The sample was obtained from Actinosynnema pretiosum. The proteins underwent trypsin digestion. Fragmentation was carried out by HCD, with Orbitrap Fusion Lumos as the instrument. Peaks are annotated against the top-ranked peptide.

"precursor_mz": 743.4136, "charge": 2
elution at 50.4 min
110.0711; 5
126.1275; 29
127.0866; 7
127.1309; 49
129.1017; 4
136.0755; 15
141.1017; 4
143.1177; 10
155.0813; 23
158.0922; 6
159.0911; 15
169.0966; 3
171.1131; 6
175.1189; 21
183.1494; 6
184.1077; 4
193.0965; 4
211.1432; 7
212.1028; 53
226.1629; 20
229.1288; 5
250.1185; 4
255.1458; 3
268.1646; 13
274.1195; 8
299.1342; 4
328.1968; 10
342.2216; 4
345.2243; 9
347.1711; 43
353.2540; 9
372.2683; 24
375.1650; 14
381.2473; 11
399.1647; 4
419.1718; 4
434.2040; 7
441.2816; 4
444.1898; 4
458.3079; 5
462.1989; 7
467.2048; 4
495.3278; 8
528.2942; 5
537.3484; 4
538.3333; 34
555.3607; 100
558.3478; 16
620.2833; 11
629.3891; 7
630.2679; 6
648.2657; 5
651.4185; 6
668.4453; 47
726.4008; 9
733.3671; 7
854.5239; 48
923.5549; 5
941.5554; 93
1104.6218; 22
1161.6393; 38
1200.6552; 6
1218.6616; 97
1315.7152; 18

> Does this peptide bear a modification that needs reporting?
No reportable modification.

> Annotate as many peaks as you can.
175.1189 y1 +R, 345.2243 y3 +GL, 458.3079 y4 +L, 555.3607 y5 +P, 668.4453 y6 +L, 854.5239 y7 +W, 941.5554 y8 +S, 1104.6218 y9 +Y, 1161.6393 y10 +G, 1218.6616 y11 +G, 1315.7152 y12 +P, 171.1131 b2 +VA, 268.1646 b3 +P, 158.0922 y1-NH3, 328.1968 y3-NH3, 441.2816 y4-NH3, 538.3333 y5-NH3, 651.4185 y6-NH3, 1200.6552 y11-H2O, 143.1177 a2, 127.0866 PG-CO internal, 141.1017 AP-CO internal, 155.0813 PG internal, 169.0966 AP internal, 183.1494 LP-CO internal, 211.1432 LP internal, 212.1028 PGG internal, 274.1195 SW internal, 375.1650 PGGY internal, 381.2473 LPLG internal, 462.1989 PGGYS internal, 136.0755 Y immonium, 159.0911 W immonium

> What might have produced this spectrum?
VAPGGYSWLPLGLR
Assignment confidence: 0.99

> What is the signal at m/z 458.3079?
The signal at m/z 458.3079 corresponds to y4, namely the last 4 residues (LGLR), charge 1+.

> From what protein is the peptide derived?
Proline--tRNA ligase (proS, A0AA45L491), residues 37 to 50.